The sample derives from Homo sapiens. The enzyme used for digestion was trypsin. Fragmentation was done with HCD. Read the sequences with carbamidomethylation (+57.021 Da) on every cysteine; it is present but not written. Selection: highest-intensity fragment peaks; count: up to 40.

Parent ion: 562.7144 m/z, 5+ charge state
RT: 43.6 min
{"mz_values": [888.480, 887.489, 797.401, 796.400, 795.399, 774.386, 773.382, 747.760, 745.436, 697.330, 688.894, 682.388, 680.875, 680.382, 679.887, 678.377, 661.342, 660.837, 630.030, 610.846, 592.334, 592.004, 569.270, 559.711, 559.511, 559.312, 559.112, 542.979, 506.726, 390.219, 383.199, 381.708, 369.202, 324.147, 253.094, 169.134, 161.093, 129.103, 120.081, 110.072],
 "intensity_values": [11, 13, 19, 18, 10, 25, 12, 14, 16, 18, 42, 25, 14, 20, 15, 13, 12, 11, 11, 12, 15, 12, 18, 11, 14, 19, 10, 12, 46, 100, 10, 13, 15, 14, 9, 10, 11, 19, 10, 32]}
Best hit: TSDHKPVSALFHIGVKVVDERRYR 0.90
Formula: C125H201N39O35
Cleavages seen: 8 of 23
Organism: Homo sapiens
Stretches of unproven order: T1-K5, P6-V7, S8-L10, G14-V15, K16-D19, E20-R24
What each peak is:
ion	m/z
y5 2+	390.219
y9 2+	610.846
y11 2+	688.894
y12 2+	745.436
y13 3+	542.979
y14 3+	592.004
y17 3+	682.388
y19 3+	747.760
b5	569.270
b7 2+	383.199
b12 2+	660.837
y5-NH3 2+	381.708
y11-H2O 2+	679.887
y11-NH3 2+	680.382
a2	161.093
prec-H2O 5+	559.112
prec-NH3 5+	559.312
internal-DH	253.094
immonium H	110.072
immonium F	120.081
prec-NH3 5+ isotope	559.511
prec-NH3 5+ 2nd isotope	559.711
y14 3+ isotope	592.334
b12 2+ isotope	661.342